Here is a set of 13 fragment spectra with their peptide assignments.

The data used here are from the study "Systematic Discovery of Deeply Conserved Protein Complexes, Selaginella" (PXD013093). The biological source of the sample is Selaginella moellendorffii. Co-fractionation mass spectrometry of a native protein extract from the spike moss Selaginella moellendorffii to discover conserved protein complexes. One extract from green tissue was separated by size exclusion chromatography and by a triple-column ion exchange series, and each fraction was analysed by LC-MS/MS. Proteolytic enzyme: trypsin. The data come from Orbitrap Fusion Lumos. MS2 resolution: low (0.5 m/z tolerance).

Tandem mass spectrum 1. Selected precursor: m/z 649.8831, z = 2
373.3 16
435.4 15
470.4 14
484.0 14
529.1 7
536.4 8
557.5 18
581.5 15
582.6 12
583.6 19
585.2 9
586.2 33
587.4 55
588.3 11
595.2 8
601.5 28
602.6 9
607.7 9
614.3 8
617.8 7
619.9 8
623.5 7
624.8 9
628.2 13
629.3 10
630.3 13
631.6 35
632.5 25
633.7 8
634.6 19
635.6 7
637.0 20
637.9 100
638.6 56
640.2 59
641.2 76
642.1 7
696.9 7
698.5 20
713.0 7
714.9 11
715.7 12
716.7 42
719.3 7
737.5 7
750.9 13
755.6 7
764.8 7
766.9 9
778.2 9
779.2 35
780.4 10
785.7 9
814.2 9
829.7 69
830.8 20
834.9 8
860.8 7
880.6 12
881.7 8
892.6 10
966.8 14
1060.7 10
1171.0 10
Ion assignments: 601.5 = y5; 716.7 = y6; 829.7 = y7; 966.8 = y8; 484.0 = y8²⁺; 557.5 = y9²⁺; 1171.0 = y10; 586.2 = y10²⁺; 470.4 = b4; 583.6 = b5; 698.5 = b6; 892.6 = b8-H2O; 641.2 = precursor-H2O²⁺; 602.6 = y5+i; 830.8 = y7+i
Possible peptides:
- KGFHIDIVTLR (prob. 99%)
Modifications: none; Explained intensity: 34%

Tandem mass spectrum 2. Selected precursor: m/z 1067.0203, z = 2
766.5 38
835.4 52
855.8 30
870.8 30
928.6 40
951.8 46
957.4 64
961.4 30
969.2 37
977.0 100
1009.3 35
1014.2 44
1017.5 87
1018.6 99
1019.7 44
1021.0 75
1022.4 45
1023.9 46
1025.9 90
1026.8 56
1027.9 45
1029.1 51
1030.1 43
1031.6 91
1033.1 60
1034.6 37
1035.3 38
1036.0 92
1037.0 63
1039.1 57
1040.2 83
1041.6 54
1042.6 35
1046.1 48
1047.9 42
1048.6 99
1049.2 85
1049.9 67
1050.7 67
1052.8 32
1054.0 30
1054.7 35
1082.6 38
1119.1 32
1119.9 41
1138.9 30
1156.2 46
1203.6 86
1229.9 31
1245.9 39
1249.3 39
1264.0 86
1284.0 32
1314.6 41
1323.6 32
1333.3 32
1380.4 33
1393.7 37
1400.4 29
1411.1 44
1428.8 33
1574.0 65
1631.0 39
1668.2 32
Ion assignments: none made
Possible peptides:
- IVFTVYM(+15.99)GSENSSAQTLNR (prob. 90%)
Modifications: oxidation on M7; Explained intensity: 0%

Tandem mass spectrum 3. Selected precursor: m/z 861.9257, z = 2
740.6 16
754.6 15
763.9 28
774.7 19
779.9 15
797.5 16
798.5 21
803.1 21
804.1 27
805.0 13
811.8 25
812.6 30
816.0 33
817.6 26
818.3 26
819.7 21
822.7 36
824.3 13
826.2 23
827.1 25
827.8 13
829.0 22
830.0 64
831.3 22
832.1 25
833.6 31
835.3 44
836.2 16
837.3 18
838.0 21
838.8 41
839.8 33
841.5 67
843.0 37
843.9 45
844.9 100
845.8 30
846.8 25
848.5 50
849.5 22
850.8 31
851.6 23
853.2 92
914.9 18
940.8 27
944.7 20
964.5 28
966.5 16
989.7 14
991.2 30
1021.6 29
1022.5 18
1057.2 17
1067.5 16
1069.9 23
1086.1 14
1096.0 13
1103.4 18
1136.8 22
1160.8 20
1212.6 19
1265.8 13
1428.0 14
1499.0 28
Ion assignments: 740.6 = y7; 940.8 = y9; 1069.9 = y10; 1499.0 = y14; 1212.6 = b11; 1265.8 = b12-H2O; 853.2 = precursor-H2O²⁺
Possible peptides:
- HSVNSEETVQTAPAPR (prob. 90%)
Modifications: none; Explained intensity: 12%

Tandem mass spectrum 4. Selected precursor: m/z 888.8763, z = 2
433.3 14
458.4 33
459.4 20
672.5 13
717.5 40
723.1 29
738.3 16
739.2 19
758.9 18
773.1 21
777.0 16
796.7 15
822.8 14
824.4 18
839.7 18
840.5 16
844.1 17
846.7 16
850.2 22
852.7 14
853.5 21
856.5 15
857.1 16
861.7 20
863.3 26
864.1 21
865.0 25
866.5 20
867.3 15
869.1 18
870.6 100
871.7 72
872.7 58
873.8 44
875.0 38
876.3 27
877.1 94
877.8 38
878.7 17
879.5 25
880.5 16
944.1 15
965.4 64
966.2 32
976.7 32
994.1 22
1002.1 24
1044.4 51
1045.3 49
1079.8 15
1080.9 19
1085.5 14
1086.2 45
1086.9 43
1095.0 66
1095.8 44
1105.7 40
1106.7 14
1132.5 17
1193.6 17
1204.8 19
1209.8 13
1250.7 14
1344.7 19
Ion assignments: 433.3 = y3; 861.7 = y7; 976.7 = y8; 1105.7 = y9; 1204.8 = y10; 672.5 = b7; 1344.7 = b13; 1106.7 = y9+i
Possible peptides:
- DAGAEEVEDEEAVEER (prob. 90%)
Modifications: none; Explained intensity: 9%

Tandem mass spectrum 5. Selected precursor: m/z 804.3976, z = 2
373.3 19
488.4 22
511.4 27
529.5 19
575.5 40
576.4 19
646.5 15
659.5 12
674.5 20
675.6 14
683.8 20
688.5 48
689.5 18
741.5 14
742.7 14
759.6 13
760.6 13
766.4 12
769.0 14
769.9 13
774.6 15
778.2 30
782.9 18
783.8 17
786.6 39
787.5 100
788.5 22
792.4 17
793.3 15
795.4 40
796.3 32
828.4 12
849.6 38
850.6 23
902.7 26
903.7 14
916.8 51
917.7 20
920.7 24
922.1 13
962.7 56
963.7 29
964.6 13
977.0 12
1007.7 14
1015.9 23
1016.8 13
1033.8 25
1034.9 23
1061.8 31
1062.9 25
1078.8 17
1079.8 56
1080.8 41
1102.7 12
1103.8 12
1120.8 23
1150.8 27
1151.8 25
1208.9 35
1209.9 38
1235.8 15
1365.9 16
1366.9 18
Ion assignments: 373.3 = y3; 488.4 = y4; 575.5 = y5; 688.5 = y6; 787.5 = y7; 916.8 = y8; 1079.8 = y9; 1150.8 = y10; 1365.9 = y12; 683.8 = y12²⁺; 529.5 = b5; 920.7 = b8; 1033.8 = b9; 1120.8 = b10; 1235.8 = b11; 511.4 = b5-H2O; 674.5 = b6-H2O; 902.7 = b8-H2O; 1102.7 = b10-H2O; 795.4 = precursor-H2O²⁺; 576.4 = y5+i; 689.5 = y6+i; 788.5 = y7+i; 903.7 = b8-H2O+i; 917.7 = y8+i; 1080.8 = y9+i
Possible peptides:
- EISQAYEVLSDPEK (prob. 99%)
Modifications: none; Explained intensity: 49%

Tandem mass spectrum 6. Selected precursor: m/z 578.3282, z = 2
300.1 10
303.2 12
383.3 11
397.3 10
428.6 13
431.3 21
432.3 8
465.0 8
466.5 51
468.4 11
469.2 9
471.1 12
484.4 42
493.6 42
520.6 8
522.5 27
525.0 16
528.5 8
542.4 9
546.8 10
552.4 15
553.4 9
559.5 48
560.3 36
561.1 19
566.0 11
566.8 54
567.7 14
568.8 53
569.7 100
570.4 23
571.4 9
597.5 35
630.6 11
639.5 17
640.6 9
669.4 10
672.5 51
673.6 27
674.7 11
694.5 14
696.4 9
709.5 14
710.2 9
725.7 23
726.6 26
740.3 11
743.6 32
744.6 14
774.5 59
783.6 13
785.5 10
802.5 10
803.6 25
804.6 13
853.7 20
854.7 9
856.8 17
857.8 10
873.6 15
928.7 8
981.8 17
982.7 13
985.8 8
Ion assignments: 303.2 = y2; 431.3 = y3; 559.5 = y4; 672.5 = y5; 743.6 = y6; 856.8 = y7; 985.8 = y8; 493.6 = y8²⁺; 484.4 = b5; 597.5 = b6; 725.7 = b7; 853.7 = b8; 981.8 = b9; 542.4 = y4-NH3; 466.5 = b5-H2O; 569.7 = precursor-H2O²⁺; 432.3 = y3+i; 673.6 = y5+i; 744.6 = y6+i; 854.7 = b8+i; 857.8 = y7+i; 982.7 = b9+i
Possible peptides:
- AVELALQQQR (prob. 99%)
Modifications: none; Explained intensity: 47%

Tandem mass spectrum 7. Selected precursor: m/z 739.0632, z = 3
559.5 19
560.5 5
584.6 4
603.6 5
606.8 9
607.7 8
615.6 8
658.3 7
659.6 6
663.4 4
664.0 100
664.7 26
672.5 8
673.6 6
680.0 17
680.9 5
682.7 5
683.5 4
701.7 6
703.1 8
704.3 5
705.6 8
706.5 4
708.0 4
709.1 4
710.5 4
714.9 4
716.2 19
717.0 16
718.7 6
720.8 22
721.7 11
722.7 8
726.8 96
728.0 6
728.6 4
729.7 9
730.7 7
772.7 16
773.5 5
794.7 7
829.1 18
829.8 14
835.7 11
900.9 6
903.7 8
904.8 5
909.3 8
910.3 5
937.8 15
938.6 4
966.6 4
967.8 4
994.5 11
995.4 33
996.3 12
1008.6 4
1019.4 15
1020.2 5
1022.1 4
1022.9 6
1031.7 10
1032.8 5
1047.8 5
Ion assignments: 559.5 = y5; 672.5 = y6; 995.4 = y17²⁺; 664.0 = y17³⁺; 716.2 = b12²⁺; 772.7 = b13²⁺; 829.1 = b14²⁺; 560.5 = y5+i
Possible peptides:
- LLPEETKEEVFDLLPSLDK (prob. 90%)
Modifications: none; Explained intensity: 30%; Source protein: Plant synaptotagmin (SELMODRAFT_101052, D8RTB3)

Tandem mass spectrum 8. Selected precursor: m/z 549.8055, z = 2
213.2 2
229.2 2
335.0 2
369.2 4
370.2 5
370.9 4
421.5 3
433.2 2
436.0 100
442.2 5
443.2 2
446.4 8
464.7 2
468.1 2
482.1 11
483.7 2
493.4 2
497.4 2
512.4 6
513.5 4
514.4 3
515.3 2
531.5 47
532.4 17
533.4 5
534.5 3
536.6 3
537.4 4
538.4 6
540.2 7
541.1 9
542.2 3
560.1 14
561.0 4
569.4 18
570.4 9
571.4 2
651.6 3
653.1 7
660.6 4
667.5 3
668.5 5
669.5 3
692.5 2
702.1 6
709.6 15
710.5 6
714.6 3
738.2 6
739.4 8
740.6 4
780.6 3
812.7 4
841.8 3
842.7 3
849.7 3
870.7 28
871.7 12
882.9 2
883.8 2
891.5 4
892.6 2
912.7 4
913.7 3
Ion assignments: 531.5 = y5; 870.7 = y8; 436.0 = y8²⁺; 667.5 = b6; 780.6 = b7; 541.1 = precursor-H2O²⁺; 532.4 = y5+i; 871.7 = y8+i
Possible peptides:
- LDPIEVLDGK (prob. 98%)
Modifications: none; Explained intensity: 47%

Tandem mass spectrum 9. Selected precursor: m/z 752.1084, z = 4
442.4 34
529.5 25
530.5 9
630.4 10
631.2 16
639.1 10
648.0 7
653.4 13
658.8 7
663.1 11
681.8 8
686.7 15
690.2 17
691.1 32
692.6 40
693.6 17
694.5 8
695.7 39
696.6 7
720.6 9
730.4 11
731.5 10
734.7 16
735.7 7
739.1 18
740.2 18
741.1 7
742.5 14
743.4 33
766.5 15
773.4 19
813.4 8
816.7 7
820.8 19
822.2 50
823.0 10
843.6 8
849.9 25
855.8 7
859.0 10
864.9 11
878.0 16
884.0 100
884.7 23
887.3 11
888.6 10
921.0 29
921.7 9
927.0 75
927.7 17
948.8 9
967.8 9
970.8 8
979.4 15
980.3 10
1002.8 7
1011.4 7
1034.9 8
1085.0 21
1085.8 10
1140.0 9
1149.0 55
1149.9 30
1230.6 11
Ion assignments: 442.4 = y4; 529.5 = y5; 692.6 = y6; 967.8 = y8; 690.2 = b6; 773.4 = b13²⁺; 855.8 = b22³⁺; 530.5 = y5+i; 693.6 = y6+i
Possible peptides:
- EVEGQM(+15.99)EEVVFDHLHATAFQYSPLGR (prob. 90%)
Modifications: oxidation on M6; Explained intensity: 15%

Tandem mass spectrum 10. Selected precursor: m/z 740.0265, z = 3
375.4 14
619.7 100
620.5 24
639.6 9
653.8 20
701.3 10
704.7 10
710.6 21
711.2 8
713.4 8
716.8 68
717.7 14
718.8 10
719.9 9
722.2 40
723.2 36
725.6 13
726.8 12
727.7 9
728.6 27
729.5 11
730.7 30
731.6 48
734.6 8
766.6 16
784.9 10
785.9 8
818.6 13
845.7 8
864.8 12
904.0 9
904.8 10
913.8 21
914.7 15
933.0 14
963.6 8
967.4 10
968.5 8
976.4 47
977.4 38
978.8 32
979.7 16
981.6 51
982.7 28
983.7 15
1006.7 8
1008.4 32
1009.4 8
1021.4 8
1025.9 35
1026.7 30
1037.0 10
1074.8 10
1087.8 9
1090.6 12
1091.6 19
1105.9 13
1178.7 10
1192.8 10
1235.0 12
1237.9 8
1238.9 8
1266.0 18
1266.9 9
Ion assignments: 766.6 = y7; 913.8 = y8; 1237.9 = y12; 619.7 = y12²⁺; 701.3 = y13²⁺; 784.9 = y15²⁺; 818.6 = b9; 981.6 = b10; 1192.8 = b13; 653.8 = b14²⁺; 1008.4 = b20²⁺; 982.7 = b10+i; 1238.9 = y12+i
Possible peptides:
- YLGGSGDPAYPGGIFNPFGFGK (prob. 90%)
Modifications: none; Explained intensity: 27%

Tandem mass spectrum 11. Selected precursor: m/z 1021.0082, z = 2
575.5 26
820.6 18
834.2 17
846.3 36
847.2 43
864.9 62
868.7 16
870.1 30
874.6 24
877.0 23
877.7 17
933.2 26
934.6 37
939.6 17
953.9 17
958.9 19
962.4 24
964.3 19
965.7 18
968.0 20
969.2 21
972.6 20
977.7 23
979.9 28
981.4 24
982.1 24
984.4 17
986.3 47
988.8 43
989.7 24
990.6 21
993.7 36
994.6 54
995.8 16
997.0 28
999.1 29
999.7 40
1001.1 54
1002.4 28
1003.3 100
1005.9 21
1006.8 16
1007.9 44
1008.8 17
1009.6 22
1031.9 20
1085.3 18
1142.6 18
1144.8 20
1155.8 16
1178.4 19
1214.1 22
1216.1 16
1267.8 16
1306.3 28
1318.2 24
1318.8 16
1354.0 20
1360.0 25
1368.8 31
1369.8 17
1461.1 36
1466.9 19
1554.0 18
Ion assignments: 575.5 = y5; 874.6 = y7; 988.8 = y8; 1216.1 = y11; 1360.0 = y13; 1461.1 = y14; 864.9 = y17²⁺; 1354.0 = b14; 1466.9 = b15; 1554.0 = b16; 989.7 = y8+i
Possible peptides:
- SPEPAVTGSGVANWISPSER (prob. 99%)
Modifications: none; Explained intensity: 18%

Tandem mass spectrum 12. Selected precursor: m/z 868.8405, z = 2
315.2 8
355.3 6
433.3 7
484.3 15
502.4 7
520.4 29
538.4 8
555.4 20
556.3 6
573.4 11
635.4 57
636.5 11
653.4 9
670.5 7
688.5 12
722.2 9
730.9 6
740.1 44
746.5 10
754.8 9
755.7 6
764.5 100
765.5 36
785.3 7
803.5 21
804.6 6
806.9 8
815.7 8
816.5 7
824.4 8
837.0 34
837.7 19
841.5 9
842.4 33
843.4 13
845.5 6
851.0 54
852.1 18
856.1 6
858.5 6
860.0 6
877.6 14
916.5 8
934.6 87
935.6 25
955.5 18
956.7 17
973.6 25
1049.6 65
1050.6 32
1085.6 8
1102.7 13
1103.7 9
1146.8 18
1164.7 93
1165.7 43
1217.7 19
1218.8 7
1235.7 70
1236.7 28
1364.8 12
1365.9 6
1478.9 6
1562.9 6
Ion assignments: 433.3 = y3; 520.4 = y4; 635.4 = y5; 764.5 = y6; 877.6 = y7; 934.6 = y8; 1049.6 = y9; 1164.7 = y10; 1235.7 = y11; 1364.8 = y12; 740.1 = y13²⁺; 573.4 = b5; 688.5 = b6; 803.5 = b7; 973.6 = b9; 1102.7 = b10; 1562.9 = b14; 746.5 = y6-H2O; 916.5 = y8-H2O; 355.3 = b3-H2O; 484.3 = b4-H2O; 555.4 = b5-H2O; 670.5 = b6-H2O; 785.3 = b7-H2O; 842.4 = b8-H2O; 955.5 = b9-H2O; 1085.6 = b10-NH3; 1217.7 = b11 or y11-H2O; 860.0 = precursor-H2O²⁺; 636.5 = y5+i; 765.5 = y6+i; 935.6 = y8+i; 1050.6 = y9+i; 1103.7 = b10+i; 1165.7 = y10+i; 1236.7 = y11+i; 1365.9 = y12+i
Possible peptides:
- EENEADDGLEDSEER (prob. 99%)
Modifications: none; Explained intensity: 76%; Source protein: NAD(P)-binding domain-containing protein (SELMODRAFT_439356, D8R3U6)

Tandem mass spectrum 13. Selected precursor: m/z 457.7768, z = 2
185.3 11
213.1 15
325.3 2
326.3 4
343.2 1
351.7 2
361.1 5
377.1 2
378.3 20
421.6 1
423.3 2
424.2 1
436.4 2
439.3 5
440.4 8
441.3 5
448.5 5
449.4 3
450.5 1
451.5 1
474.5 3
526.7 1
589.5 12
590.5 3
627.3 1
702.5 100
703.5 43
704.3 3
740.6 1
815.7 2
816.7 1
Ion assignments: 474.5 = y3; 589.5 = y4; 702.5 = y5; 351.7 = y5²⁺; 815.7 = y6; 213.1 = b2; 326.3 = b3; 185.3 = a2; 590.5 = y4+i; 703.5 = y5+i; 816.7 = y6+i
Possible peptides:
- VILDWIR (prob. 99%)
Modifications: none; Explained intensity: 73%